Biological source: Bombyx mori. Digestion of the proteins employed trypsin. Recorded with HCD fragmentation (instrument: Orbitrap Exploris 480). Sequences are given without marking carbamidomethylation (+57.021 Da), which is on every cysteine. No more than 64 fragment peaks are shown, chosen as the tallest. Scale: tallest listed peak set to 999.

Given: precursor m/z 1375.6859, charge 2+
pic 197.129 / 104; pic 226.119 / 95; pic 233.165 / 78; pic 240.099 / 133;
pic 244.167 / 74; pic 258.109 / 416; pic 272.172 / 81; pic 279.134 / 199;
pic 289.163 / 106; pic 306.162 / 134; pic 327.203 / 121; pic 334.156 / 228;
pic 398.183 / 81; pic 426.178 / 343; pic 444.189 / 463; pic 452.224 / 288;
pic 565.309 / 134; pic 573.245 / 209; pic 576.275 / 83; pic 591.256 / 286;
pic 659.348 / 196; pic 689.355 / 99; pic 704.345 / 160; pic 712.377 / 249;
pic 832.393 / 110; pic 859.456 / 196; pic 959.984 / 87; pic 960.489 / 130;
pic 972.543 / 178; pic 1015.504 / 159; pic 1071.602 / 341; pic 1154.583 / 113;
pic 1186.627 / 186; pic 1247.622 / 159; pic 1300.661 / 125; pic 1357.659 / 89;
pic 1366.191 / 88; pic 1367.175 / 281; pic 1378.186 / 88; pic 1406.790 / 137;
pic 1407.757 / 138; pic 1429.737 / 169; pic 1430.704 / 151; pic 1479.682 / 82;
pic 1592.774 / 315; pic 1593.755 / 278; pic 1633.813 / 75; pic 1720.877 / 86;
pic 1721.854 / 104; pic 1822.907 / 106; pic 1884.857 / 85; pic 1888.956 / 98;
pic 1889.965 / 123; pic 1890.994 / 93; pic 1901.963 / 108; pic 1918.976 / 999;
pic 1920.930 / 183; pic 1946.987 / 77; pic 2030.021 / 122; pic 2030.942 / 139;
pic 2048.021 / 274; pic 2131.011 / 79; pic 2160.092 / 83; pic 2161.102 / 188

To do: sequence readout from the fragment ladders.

Precursor record: m/z 1375.6859 | charge 2+ | neutral mass 2749.357 Da.

y series from the C-terminal end, starting value H2O + H+ (19.018):
y2 289.163: +270.145 = perhaps N + R (order unknown)
y3 452.224: +163.061 = Y
y4 565.309: +113.085 = L/I
y5 712.377: +147.068 = F
y6 859.456: +147.079 = F
y7 972.543: +113.087 = L/I
y8 1071.602: +99.059 = V
y9 1186.627: +115.025 = D
y10 1300.661: +114.034 = N
y12 1592.774: +292.113 = perhaps E + Y (order unknown)
y13 1720.877: +128.103 = K
y15 1918.976: +198.099 = perhaps P + T (order unknown)
From the last y ion up to MH+: 831.39 = a stretch of undetermined residues

With a proton (1.007) as the starting point, the b ladder from the N-terminus reads:
b2 258.109: +257.102 = perhaps A + W, or C(+57.02) + P, or E + Q (order unknown)
b3 444.189: +186.080 = W
b4 591.256: +147.067 = F
b5 704.345: +113.089 = L/I
b6 832.393: +128.048 = Q

These singly charged ions give only part of the sequence: [gap 257.102]WFLQ[gap 198.099]K[gap 292.113]NDVLFFLY[gap 270.145]. L is written for L/I.

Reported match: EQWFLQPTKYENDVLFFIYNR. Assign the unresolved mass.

EQ weighs 257.101, for the gap of 257.102.
PT weighs 198.100, for the gap of 198.099.
YE weighs 292.106, for the gap of 292.113.
NR weighs 270.144, for the gap of 270.145.
Whole peptide: calculated 2749.354 Da, measured 2749.357.

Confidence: confident
Peak assignments: 226.119 int(QP) | 240.099 b2-H2O | 258.109 b2 | 289.163 y2 | 306.162 int(WF-CO) | 327.203 int(PTK) | 334.156 int(WF) | 426.178 b3-H2O | 444.189 b3 | 452.224 y3 | 565.309 y4 | 573.245 b4-H2O | 591.256 b4 | 704.345 b5 | 712.377 y5 | 832.393 b6 | 859.456 y6 | 959.984 y15^2 | 960.489 y15^2 iso1 | 972.543 y7 | 1015.504 y16-NH3^2 | 1071.602 y8 | 1186.627 y9 | 1300.661 y10 | 1367.175 precursor-NH3^2 | 1429.737 y11 | 1592.774 y12 | 1720.877 y13 | 1901.963 y15-NH3 | 1918.976 y15 | 2030.021 y16-NH3 | 2160.092 y17 | 2161.102 y17 iso1